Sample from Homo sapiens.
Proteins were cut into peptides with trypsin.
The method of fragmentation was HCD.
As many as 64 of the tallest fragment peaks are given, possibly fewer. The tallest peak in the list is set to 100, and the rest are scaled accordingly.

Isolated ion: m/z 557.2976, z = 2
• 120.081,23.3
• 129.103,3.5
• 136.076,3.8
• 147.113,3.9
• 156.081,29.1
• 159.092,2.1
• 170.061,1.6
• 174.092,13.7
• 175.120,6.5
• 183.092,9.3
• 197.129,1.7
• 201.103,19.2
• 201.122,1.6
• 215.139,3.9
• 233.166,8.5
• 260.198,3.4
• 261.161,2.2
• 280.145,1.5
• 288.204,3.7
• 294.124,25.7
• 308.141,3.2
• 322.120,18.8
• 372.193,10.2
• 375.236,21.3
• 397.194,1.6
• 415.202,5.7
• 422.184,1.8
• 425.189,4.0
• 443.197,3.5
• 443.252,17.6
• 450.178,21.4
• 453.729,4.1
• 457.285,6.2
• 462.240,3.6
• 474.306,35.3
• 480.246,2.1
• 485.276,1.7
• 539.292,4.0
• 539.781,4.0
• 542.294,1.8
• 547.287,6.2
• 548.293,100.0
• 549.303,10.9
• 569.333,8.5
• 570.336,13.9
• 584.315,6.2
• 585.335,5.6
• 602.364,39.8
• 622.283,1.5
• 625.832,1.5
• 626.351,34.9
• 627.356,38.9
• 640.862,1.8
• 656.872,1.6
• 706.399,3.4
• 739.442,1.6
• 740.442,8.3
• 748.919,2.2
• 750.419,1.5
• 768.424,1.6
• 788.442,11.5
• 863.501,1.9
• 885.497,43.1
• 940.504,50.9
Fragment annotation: imm W (159.092); y1 (175.120); a1 (201.103); int SL (201.122); y2 (288.204); b2-H2O (308.141); y3 (375.236); y7(2+) (443.252); y4 (474.306); parent-H2O(2+) (548.293); y5-NH3 (585.335); y5 (602.364); b4-H2O (622.283); y6 (788.442); y7 (885.497)
Possible peptides: {"[Acetyl]-WPWQVSLR": 0.99}
Modifications: acetylation on the N-terminus; Precursor mass error: +3.5 ppm; Matched intensity: 42%; Backbone bonds with an ion: 7 of 7